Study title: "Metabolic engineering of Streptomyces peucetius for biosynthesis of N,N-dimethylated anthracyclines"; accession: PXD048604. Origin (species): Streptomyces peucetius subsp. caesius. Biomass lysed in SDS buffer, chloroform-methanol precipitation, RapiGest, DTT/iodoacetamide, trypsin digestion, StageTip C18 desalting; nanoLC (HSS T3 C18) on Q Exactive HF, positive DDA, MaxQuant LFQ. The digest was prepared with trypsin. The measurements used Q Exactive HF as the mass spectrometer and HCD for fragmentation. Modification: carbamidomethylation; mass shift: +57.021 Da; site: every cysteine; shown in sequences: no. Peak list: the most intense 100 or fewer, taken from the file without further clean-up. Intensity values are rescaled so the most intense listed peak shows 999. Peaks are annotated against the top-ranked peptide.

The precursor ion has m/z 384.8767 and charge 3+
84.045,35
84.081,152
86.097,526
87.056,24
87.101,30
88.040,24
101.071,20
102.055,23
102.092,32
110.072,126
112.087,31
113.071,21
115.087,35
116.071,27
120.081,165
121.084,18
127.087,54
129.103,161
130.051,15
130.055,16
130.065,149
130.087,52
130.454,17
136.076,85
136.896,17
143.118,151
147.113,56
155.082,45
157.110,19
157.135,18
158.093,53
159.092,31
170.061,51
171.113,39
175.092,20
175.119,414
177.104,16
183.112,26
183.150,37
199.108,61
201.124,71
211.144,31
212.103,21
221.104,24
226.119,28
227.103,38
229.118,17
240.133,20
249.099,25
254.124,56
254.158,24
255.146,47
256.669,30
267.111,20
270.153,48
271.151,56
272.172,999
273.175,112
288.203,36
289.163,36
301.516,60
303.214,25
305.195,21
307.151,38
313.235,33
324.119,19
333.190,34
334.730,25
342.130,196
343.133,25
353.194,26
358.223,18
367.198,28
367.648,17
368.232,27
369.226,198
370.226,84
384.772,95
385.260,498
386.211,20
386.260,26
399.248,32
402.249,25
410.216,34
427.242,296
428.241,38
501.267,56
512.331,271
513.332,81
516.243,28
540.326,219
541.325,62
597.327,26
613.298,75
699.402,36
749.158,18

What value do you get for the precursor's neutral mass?
Neutral mass: 1151.608 Da; formula: (m/z − 1.00728) × 3.

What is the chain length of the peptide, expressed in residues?
Residues: 10.

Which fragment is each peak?
y1 +R = 175.12; y2 +P = 272.17; y4 +ED = 516.24; y5 +P = 613.30; y5²⁺ = 307.15; b2 +NR = 271.15; b4 +VG = 427.24; b5 +L = 540.33; y1-H2O = 157.11; y1-NH3 = 158.09; y2-NH3 = 255.15; b2-NH3 = 254.12; b3-NH3 = 353.19; b4-NH3 = 410.22; a1 = 87.06; a4 = 399.25; a5 = 512.33; internal GL-CO = 143.12; internal GL = 171.11; internal LP-CO = 183.15; internal PE-CO = 199.11; internal LP = 211.14; internal PE = 227.10; internal PED-H2O = 324.12; internal PED = 342.13; immonium E-H2O = 84.05; immonium L/I = 86.10; immonium D = 88.04; immonium E = 102.06; immonium R-NH3 = 112.09; immonium L/I iso1 = 87.10; y2 iso1 = 273.18; internal PED iso1 = 343.13; b4 iso1 = 428.24; a5 iso1 = 513.33; b5 iso1 = 541.33

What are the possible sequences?
* NRVGLPEDPR: 0.99

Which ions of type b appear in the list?
b2, b4 and b5.

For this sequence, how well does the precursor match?
Calculation gives m/z 384.8755, hence an error of +3.1 ppm.

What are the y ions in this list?
y1, y2, y4 and y5.

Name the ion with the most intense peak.
The peak at m/z 272.172 is assigned to y2, which represents the last 2 residues (PR), charge 1+.